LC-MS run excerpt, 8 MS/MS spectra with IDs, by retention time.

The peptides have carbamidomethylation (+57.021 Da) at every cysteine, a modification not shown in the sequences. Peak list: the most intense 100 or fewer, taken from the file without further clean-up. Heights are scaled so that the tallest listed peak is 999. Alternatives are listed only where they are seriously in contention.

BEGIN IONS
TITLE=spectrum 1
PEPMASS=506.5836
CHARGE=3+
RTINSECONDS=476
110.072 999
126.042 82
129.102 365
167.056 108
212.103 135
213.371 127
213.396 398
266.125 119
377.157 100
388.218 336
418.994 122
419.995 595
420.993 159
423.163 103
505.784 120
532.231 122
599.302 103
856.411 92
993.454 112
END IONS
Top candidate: HQEHPNIHHPGSK
P(correct): 0.90
Molecular formula: C65H96N24O19
Bond coverage: 5 of 12
Residues whose order the peaks leave open: H1-Q2, E3-H4, P5-I7, P10-K13
Ions assigned: 388.218 is y4; 266.125 is b2; 532.231 is b4; 856.411 is b7; 993.454 is b8; 129.102 is y1-H2O; 377.157 is b3-H2O; 212.103 is int PN; 599.302 is int PNIHH; 110.072 is imm(H)

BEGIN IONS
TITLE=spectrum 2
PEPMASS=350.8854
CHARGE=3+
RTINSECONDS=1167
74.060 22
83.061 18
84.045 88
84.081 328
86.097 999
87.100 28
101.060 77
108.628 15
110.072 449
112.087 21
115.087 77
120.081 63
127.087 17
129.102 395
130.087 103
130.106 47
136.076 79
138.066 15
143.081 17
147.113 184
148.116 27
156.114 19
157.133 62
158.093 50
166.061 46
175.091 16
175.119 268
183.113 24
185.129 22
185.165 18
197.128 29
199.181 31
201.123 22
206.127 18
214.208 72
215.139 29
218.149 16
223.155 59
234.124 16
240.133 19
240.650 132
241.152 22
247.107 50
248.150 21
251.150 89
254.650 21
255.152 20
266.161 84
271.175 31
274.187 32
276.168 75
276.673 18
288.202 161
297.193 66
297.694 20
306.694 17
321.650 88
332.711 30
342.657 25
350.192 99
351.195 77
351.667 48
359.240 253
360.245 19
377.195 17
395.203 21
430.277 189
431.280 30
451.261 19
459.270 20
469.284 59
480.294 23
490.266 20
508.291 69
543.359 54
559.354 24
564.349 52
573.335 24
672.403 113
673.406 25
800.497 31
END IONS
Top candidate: IHKEIAALR
P(correct): 0.99
Molecular formula: C47H83N15O12
Bond coverage: 8 of 8
Residues whose order the peaks leave open: none
Ions assigned: 175.119 is y1; 288.202 is y2; 359.240 is y3; 430.277 is y4; 543.359 is y5; 672.403 is y6; 800.497 is y7; 469.284 is y8 2+; 251.150 is b2; 508.291 is b4; 254.650 is b4 2+; 158.093 is y1-NH3; 271.175 is y2-NH3; 223.155 is a2; 480.294 is a4; 115.087 is int AA-CO; 143.081 is int AA; 157.133 is int IA-CO; 185.129 is int IA; 266.161 is int HK; 377.195 is int HKE-H2O; 395.203 is int HKE; 84.045 is imm(E-H2O); 84.081 is imm(K-NH3); 86.097 is imm(L/I); 110.072 is imm(H); 112.087 is imm(R-NH3); 87.100 is imm(L/I) isotope; 360.245 is y3 isotope; 431.280 is y4 isotope; 673.406 is y6 isotope

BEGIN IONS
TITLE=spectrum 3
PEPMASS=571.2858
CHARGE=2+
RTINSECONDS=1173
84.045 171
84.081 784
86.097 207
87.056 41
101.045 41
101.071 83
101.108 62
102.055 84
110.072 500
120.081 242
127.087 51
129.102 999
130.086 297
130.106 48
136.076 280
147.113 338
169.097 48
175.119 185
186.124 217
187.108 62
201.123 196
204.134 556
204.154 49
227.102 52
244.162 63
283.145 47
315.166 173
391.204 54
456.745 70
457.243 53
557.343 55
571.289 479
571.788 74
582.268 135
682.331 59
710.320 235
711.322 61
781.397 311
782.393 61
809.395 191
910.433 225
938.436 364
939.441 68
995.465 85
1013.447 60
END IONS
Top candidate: FYRDQVEGK
P(correct): 0.98
Molecular formula: C51H76N14O16
Bond coverage: 5 of 8
Residues whose order the peaks leave open: F1-D4
Ions assigned: 147.113 is y1; 204.134 is y2; 582.268 is b4; 710.320 is b5; 809.395 is b6; 938.436 is b7; 995.465 is b8; 129.102 is y1-H2O; 130.086 is y1-NH3; 186.124 is y2-H2O; 187.108 is y2-NH3; 315.166 is y3-H2O; 283.145 is a2; 682.331 is a5; 781.397 is a6; 571.289 is p 2+; 84.045 is imm(E-H2O); 84.081 is imm(K-NH3); 101.071 is imm(Q); 101.108 is imm(K); 102.055 is imm(E); 120.081 is imm(F); 136.076 is imm(Y); 130.106 is y1-H2O isotope; 571.788 is p 2+ isotope; 711.322 is b5 isotope; 939.441 is b7 isotope

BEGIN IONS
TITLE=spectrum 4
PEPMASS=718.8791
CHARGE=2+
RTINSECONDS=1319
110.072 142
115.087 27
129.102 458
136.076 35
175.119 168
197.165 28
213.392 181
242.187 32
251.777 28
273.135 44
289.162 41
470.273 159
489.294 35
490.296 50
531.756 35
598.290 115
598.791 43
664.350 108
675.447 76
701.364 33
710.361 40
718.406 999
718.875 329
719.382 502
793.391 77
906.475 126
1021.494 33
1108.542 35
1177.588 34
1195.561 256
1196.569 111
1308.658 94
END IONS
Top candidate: KLSSDLEGHPTPR
P(correct): 0.99
Molecular formula: C61H101N19O21
Bond coverage: 9 of 12
Residues whose order the peaks leave open: G8-H9, P10-P12
Ions assigned: 175.119 is y1; 470.273 is y4; 664.350 is y6; 793.391 is y7; 906.475 is y8; 1021.494 is y9; 1108.542 is y10; 1195.561 is y11; 598.290 is y11 2+; 1308.658 is y12; 242.187 is b2; 710.361 is p-NH3 2+; 718.875 is p 2+; 110.072 is imm(H); 598.791 is y11 2+ isotope; 719.382 is p 2+ isotope; 1196.569 is y11 isotope

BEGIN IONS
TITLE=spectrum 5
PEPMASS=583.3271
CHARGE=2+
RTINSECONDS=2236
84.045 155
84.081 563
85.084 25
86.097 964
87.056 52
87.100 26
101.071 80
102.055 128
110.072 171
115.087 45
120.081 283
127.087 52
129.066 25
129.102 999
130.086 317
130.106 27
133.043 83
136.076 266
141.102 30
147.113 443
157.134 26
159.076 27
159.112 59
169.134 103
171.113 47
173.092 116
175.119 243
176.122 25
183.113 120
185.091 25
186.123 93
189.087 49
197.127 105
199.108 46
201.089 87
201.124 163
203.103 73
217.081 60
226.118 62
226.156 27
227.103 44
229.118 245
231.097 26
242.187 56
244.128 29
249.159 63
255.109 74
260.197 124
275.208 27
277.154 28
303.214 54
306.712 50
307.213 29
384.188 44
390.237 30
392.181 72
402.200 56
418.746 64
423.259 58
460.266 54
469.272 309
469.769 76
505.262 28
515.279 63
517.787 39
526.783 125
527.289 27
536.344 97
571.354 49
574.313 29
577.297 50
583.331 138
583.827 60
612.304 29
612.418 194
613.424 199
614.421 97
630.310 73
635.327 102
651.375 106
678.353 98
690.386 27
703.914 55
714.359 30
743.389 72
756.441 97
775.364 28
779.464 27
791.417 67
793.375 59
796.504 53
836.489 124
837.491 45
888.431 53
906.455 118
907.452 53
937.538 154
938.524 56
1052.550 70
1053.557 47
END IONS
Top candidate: LDTGKDLYIK
P(correct): 0.99
Molecular formula: C53H88N12O17
Bond coverage: 9 of 9
Residues whose order the peaks leave open: none
Ions assigned: 147.113 is y1; 260.197 is y2; 423.259 is y3; 536.344 is y4; 651.375 is y5; 779.464 is y6; 390.237 is y6 2+; 836.489 is y7; 418.746 is y7 2+; 937.538 is y8; 469.272 is y8 2+; 1052.550 is y9; 526.783 is y9 2+; 229.118 is b2; 515.279 is b5; 630.310 is b6; 743.389 is b7; 906.455 is b8; 129.102 is y1-H2O; 130.086 is y1-NH3; 242.187 is y2-H2O; 460.266 is y8-H2O 2+; 612.304 is b6-H2O; 201.124 is a2; 159.076 is int TG; 186.123 is int GK; 189.087 is int DT-CO; 217.081 is int DT; 244.128 is int KD; 249.159 is int LY-CO; 277.154 is int LY; 392.181 is int DLY; 402.200 is int DTGK; 505.262 is int DLYI; 84.081 is imm(K-NH3); 86.097 is imm(L/I); 136.076 is imm(Y); 85.084 is imm(K-NH3) isotope; 87.100 is imm(L/I) isotope; 130.106 is y1-H2O isotope; 469.769 is y8 2+ isotope; 527.289 is y9 2+ isotope; 837.491 is y7 isotope; 907.452 is b8 isotope; 1053.557 is y9 isotope

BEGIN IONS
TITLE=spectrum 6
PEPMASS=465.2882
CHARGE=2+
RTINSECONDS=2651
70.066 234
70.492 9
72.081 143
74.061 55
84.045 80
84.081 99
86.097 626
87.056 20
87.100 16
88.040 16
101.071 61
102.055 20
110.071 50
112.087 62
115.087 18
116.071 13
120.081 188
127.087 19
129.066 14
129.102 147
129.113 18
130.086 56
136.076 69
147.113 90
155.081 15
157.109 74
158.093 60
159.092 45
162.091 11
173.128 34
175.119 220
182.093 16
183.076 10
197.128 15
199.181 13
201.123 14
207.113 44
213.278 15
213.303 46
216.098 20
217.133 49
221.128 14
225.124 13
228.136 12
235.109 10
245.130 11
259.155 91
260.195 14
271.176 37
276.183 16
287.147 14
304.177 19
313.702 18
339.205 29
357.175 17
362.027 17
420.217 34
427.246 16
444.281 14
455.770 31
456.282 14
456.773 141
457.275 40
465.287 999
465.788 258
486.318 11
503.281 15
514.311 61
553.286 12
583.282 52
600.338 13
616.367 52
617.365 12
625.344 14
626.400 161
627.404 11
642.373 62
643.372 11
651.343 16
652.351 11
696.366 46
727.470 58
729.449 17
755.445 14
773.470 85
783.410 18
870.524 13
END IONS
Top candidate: RFPLQLR
P(correct): 0.95
Molecular formula: C43H72N14O9
Bond coverage: 5 of 6
Residues whose order the peaks leave open: P3-L4
Ions assigned: 175.119 is y1; 626.400 is y5; 313.702 is y5 2+; 773.470 is y6; 304.177 is b2; 514.311 is b4; 642.373 is b5; 755.445 is b6; 157.109 is y1-H2O; 158.093 is y1-NH3; 271.176 is y2-NH3; 287.147 is b2-NH3; 625.344 is b5-NH3; 129.113 is a1; 276.183 is a2; 486.318 is a4; 456.282 is p-H2O 2+; 456.773 is p-NH3 2+; 465.287 is p 2+; 217.133 is int FP-CO; 245.130 is int FP; 339.205 is int PLQ; 70.066 is imm(P); 84.045 is imm(Q-NH3); 86.097 is imm(L/I); 101.071 is imm(Q); 112.087 is imm(R-NH3); 120.081 is imm(F); 87.100 is imm(L/I) isotope; 457.275 is p-NH3 2+ isotope; 465.788 is p 2+ isotope; 627.404 is y5 isotope; 643.372 is b5 isotope

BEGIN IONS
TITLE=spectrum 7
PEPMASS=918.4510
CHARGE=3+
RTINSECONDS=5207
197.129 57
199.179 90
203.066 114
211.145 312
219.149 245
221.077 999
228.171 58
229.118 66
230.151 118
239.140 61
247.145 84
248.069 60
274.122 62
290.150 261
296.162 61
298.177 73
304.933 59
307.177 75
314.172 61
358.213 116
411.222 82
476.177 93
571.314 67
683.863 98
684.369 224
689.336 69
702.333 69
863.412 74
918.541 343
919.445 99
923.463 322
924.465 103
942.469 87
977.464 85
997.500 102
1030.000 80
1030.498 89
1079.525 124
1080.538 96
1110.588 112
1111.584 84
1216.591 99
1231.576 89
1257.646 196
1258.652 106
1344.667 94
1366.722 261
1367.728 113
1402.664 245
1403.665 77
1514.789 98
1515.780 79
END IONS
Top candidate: TKPLEANEGGLFSGLSCLDSPLFVSD
P(correct): 0.90
Molecular formula: C121H189N29O42S
Bond coverage: 7 of 25
Residues whose order the peaks leave open: T1-K2, P3-G10, G14-L15, S16-V24, S25-D26
Ions assigned: 221.077 is y2; 230.151 is b2; 997.500 is b10; 1110.588 is b11; 1257.646 is b12; 1344.667 is b13; 1514.789 is b15; 203.066 is y2-H2O; 923.463 is b9-NH3; 1030.000 is b20-H2O 2+; 296.162 is int LEA-H2O; 298.177 is int SPL; 314.172 is int LEA; 358.213 is int PLF; 411.222 is int PLEA; 924.465 is b9-NH3 isotope; 1030.498 is b20-H2O 2+ isotope; 1111.584 is b11 isotope; 1258.652 is b12 isotope; 1515.780 is b15 isotope

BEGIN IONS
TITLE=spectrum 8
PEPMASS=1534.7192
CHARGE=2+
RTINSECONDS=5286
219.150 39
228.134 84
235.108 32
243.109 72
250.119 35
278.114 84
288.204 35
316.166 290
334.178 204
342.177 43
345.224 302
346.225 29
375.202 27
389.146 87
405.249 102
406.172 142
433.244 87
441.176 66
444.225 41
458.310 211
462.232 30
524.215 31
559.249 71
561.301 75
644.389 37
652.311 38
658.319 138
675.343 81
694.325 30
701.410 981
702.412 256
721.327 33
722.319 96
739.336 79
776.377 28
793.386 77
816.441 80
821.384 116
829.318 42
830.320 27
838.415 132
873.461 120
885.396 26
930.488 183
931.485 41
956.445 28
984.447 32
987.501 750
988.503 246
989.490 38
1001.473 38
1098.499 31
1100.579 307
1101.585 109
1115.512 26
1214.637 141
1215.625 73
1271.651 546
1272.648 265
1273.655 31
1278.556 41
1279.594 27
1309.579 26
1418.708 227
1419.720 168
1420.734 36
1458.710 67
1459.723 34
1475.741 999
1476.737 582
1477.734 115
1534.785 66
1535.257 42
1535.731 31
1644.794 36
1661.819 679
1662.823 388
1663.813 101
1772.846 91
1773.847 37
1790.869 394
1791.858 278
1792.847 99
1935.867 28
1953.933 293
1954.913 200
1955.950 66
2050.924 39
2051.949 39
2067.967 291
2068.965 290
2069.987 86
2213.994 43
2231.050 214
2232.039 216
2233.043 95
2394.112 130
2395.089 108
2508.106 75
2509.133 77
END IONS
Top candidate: VSFVQNYYNYEWGFGNIGGGDGWLGLR
P(correct): 0.99
Molecular formula: C144H194N36O40
Bond coverage: 23 of 26
Residues whose order the peaks leave open: V1-F3, L26-R27
Ions assigned: 288.204 is y2; 345.224 is y3; 458.310 is y4; 644.389 is y5; 701.410 is y6; 816.441 is y7; 873.461 is y8; 930.488 is y9; 987.501 is y10; 1100.579 is y11; 1214.637 is y12; 1271.651 is y13; 1418.708 is y14; 1475.741 is y15; 1661.819 is y16; 1790.869 is y17; 1953.933 is y18; 2067.967 is y19; 2231.050 is y20; 2394.112 is y21; 2508.106 is y22; 334.178 is b3; 433.244 is b4; 561.301 is b5; 675.343 is b6; 838.415 is b7; 1001.473 is b8; 1115.512 is b9; 1278.556 is b10; 1458.710 is y15-NH3; 1644.794 is y16-NH3; 1772.846 is y17-H2O; 2050.924 is y19-NH3; 2213.994 is y20-NH3; 1309.579 is y23-H2O 2+; 316.166 is b3-H2O; 658.319 is b6-NH3; 821.384 is b7-NH3; 984.447 is b8-NH3; 1098.499 is b9-NH3; 405.249 is a4; 228.134 is int VQ; 235.108 is int SF; 243.109 is int QN; 250.119 is int NY-CO; 278.114 is int NY; 342.177 is int VQN; 375.202 is int FVQ; 406.172 is int QNY; 441.176 is int NYY; 462.232 is int SFVQ; 346.225 is y3 isotope; 702.412 is y6 isotope; 931.485 is y9 isotope; 988.503 is y10 isotope; 1101.585 is y11 isotope; 1272.648 is y13 isotope; 1273.655 is y13 2nd isotope; 1419.720 is y14 isotope; 1420.734 is y14 2nd isotope; 1459.723 is y15-NH3 isotope; 1476.737 is y15 isotope; 1477.734 is y15 2nd isotope; 1662.823 is y16 isotope; 1663.813 is y16 2nd isotope; 1773.847 is y17-H2O isotope; 1791.858 is y17 isotope; 1792.847 is y17 2nd isotope; 2068.965 is y19 isotope; 2232.039 is y20 isotope; 2233.043 is y20 2nd isotope

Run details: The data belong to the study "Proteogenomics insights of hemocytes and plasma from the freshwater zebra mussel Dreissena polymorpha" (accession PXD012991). This sample is of Dreissena polymorpha origin. Proteogenomic study of zebra mussel hemolymph combining RNA-seq-derived protein databases with shotgun proteomics to discover immune proteins in hemocytes and plasma. Four hemolymph-derived protein samples were analysed. Digest: trypsin. Data acquired on Q Exactive.